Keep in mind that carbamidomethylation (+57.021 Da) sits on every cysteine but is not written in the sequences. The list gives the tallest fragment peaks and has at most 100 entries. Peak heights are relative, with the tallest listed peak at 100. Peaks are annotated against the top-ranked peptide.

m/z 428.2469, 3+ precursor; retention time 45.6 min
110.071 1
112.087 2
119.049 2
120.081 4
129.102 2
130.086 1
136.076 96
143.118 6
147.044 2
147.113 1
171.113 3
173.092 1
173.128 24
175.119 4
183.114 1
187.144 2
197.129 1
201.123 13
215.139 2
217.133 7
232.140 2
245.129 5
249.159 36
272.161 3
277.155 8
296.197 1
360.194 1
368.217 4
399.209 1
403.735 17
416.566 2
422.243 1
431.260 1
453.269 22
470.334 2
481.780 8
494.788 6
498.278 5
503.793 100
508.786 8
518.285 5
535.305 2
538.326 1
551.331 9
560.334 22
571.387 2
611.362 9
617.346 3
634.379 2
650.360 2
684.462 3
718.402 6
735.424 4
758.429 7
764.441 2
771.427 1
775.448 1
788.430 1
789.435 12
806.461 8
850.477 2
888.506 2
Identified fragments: 175.119 y1; 232.140 y2; 535.305 y4; 634.379 y5; 735.424 y6; 368.217 y6++; 806.461 y7; 403.735 y7++; 453.269 y8++; 503.793 y9++; 560.334 y10++; 277.155 b2; 518.285 y4-NH3; 617.346 y5-NH3; 718.402 y6-NH3; 789.435 y7-NH3; 888.506 y8-NH3; 494.788 y9-H2O++; 551.331 y10-H2O++; 360.194 b3-H2O; 249.159 a2; 422.243 prec-H2O+++; 143.118 int(VA-CO); 171.113 int(VA); 173.092 int(AT); 173.128 int(TV-CO); 183.114 int(TV-H2O); 187.144 int(LT-CO); 197.129 int(LT-H2O); 201.123 int(TV); 215.139 int(LT); 272.161 int(TVA); 112.087 Imm-R-NH3; 120.081 Imm-F; 136.076 Imm-Y
Peptide: YLTVATVFRGR [99%]
Modified residues: none
Formula: C59H95N17O15
Calculated monoisotopic mass: 1281.7194 Da
Precursor error: -0.4 ppm
Explained intensity: 84%
Bonds covered: 9 of 10
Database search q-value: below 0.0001
Precursor neutral mass: 1281.719 Da

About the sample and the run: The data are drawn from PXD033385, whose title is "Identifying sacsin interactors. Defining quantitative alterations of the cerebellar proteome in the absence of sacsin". The study covers Homo sapiens and Mus musculus. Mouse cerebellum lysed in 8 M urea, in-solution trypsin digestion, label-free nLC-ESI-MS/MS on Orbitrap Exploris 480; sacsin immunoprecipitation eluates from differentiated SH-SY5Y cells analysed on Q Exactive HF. Recorded for this sample: strain: C57BL/6; material: cerebellum; genotype: Sacs knockout; extract: whole tissue lysate (8 M urea); method: Orbitrap Exploris 480. The peptides come from proteins digested with trypsin. Dissociation method: HCD.